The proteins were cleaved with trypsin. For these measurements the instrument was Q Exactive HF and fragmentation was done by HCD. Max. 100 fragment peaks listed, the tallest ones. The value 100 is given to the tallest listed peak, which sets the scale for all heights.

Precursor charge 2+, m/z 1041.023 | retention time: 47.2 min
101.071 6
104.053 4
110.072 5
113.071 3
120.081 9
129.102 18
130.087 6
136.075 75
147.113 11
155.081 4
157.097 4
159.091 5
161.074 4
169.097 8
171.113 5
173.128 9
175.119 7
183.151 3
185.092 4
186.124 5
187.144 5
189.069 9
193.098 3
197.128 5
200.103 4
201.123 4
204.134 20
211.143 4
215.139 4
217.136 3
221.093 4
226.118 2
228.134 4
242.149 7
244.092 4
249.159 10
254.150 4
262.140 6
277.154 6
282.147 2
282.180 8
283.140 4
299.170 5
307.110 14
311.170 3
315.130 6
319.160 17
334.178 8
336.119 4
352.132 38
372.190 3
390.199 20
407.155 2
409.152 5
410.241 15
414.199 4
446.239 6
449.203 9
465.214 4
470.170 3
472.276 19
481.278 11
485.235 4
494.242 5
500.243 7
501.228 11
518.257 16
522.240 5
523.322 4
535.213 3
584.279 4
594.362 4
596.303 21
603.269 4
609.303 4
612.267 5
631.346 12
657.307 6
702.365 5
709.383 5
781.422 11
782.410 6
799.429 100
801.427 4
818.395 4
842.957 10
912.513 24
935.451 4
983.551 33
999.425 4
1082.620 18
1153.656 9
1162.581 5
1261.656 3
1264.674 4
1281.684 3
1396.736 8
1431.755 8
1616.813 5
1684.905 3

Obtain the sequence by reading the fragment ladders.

Since the precursor at m/z 1041.023 has charge 2+, its neutral mass is 2080.031 Da.

y series, C-terminal residue first, counted from water plus a proton (19.018):
y1 147.113: +128.095 = K
y2 204.134: +57.021 = G
y3 319.160: +115.026 = D
y4 390.199: +71.039 = A
y5 518.257: +128.058 = Q
y6 631.346: +113.089 = L/I
y8 799.429: +168.083 = a mass that would fit A + P
y9 912.513: +113.084 = L/I
y10 983.551: +71.038 = A
y11 1082.620: +99.069 = V
y12 1153.656: +71.036 = A
y14 1396.736: +243.080 = a mass that would fit D + Q, or E + N
y16 1616.813: +220.077 = a mass that would fit G + Y
Difference between MH+ and the last y ion: 464.23 = a gap, not read here

Take a proton (1.007) as the start and read the b series from the N-terminus:
b2 189.069: +188.062 = a mass that would fit G + M, or S + T
b3 352.132: +163.063 = Y
b4 465.214: +113.082 = L/I
b5 522.240: +57.026 = G
b? 999.425: +477.185 = a gap, not read here

b 522.240 plus y 1396.736 differs from the neutral mass plus two protons by 163.07 = Y

These steps get as far as {188.062}YLGY{243.080}AVAL{168.083}LQADGK, leaving the gaps open. L is written for L/I.

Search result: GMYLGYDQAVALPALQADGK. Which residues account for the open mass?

188.062: GM, 188.062 by calculation
243.080: DQ, 243.086 by calculation
168.083: PA, 168.090 by calculation
The whole peptide comes to 2080.030 Da, against 2080.031 measured.

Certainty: secure, 99%
Assignments:
- y8, 799.429
- Y immonium, 136.075
- b3, 352.132
- y10, 983.551
- y9, 912.513
- internal-PALQAD, 596.303
- y2, 204.134
- y4, 390.199
- y1-H2O, 129.102
- y11, 1082.620
- y3, 319.160
- y5, 518.257
- internal-PALQ, 410.241
- y6, 631.346
- internal-PALQA, 481.278
- y5-NH3, 501.228
- y1, 147.113
- y8-H2O, 781.422
- internal-YL-CO, 249.159
- b2, 189.069
- y12, 1153.656
- internal-LGYD, 449.203
- y14, 1396.736
- internal-ALP, 282.180
- internal-PA, 169.097
- internal-YLG, 334.178
- internal-LQ, 242.149
- y5-H2O, 500.243
- y1-NH3, 130.087
- internal-YL, 277.154
- internal-DQA, 315.130
- Q immonium, 101.071
- y8-NH3, 782.410
- b5, 522.240
- internal-QAV, 299.170
- y2-H2O, 186.124
- a5, 494.242
- internal-LG, 171.113
- y16, 1616.813
- M immonium, 104.053
- internal-DQ, 244.092
- internal-QA, 200.103
- internal-LP, 211.143
- b4, 465.214
- a2, 161.074
- y13-NH3, 1264.674
- internal-GYD, 336.119
- b9, 999.425
- internal-DQAV, 414.199
- internal-GY, 221.093
- y4-H2O, 372.190
- internal-GY-CO, 193.098
- internal-LP-CO, 183.151
- internal-YDQ, 407.155